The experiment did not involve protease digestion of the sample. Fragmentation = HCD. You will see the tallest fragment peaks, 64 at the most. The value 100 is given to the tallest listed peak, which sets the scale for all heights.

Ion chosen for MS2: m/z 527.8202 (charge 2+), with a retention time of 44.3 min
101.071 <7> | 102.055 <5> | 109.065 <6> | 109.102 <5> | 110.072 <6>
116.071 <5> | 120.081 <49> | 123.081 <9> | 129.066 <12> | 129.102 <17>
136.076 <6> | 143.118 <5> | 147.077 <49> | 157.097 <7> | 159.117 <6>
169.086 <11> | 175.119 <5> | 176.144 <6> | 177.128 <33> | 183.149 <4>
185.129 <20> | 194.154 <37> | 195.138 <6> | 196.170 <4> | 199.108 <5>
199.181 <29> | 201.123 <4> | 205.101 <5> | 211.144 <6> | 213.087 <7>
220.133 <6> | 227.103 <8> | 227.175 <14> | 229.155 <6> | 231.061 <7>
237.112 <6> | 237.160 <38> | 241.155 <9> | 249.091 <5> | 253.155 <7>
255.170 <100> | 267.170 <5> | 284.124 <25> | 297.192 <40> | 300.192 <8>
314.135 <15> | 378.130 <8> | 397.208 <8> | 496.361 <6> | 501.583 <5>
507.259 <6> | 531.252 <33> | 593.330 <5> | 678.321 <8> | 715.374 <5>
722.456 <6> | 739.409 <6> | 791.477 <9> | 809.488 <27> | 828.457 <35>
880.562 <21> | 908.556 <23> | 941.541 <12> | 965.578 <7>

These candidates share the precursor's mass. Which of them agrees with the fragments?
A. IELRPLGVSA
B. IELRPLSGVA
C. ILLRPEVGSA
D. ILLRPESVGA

(D)

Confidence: very strong, 99%
Peaks accounted for: {"102.055": "immonium E", "129.066": "y2-H2O+", "147.077": "y2+", "199.181": "a2+", "227.175": "b2+", "314.135": "PES internal", "496.361": "b4+", "715.374": "y7+", "722.456": "b6+", "791.477": "b7-H2O+", "809.488": "b7+", "828.457": "y8+", "880.562": "a8+", "908.556": "b8+", "941.541": "y9+", "965.578": "b9+"}